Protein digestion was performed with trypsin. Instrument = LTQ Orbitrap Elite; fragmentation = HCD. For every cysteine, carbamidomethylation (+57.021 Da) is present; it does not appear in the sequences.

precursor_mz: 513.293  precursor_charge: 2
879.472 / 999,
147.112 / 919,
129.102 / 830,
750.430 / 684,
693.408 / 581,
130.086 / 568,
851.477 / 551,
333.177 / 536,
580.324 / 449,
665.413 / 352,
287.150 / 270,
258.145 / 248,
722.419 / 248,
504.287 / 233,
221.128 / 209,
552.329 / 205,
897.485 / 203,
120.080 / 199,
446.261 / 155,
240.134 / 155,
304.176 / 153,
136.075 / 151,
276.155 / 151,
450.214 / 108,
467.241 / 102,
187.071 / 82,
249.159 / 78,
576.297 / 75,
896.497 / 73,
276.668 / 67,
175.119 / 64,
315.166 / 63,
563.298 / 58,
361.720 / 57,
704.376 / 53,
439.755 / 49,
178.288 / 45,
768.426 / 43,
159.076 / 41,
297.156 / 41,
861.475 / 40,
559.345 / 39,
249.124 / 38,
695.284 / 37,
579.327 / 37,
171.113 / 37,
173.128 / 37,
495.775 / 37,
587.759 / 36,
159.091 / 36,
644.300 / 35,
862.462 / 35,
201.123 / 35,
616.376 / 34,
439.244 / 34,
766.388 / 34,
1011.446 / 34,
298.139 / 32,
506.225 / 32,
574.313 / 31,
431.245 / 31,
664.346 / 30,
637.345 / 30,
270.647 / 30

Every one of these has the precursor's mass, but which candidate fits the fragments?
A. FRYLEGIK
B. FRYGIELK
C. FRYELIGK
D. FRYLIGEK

D, which is FRYLIGEK. Totals of matched b and y ions: 10 for A, 9 for B, 7 for C and 12 for D.

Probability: 0.99
Peak labels: 120.08 imm(F), 129.10 y(1)-H2O, 130.09 y(1)-NH3, 136.08 imm(Y), 147.11 y(1), 159.08 int(GE-CO), 171.11 int(IG), 187.07 int(GE), 258.15 y(2)-H2O, 276.16 y(2), 287.15 b(2)-NH3, 304.18 b(2), 315.17 y(3)-H2O, 333.18 y(3), 431.25 y(7)-NH3²⁺, 439.24 a(3), 439.76 y(7)²⁺, 446.26 y(4), 450.21 b(3)-NH3, 467.24 b(3), 504.29 precursor-H2O²⁺, 552.33 a(4), 559.35 y(5), 563.30 b(4)-NH3, 580.32 b(4), 665.41 a(5), 693.41 b(5), 750.43 b(6), 851.48 a(7), 879.47 b(7)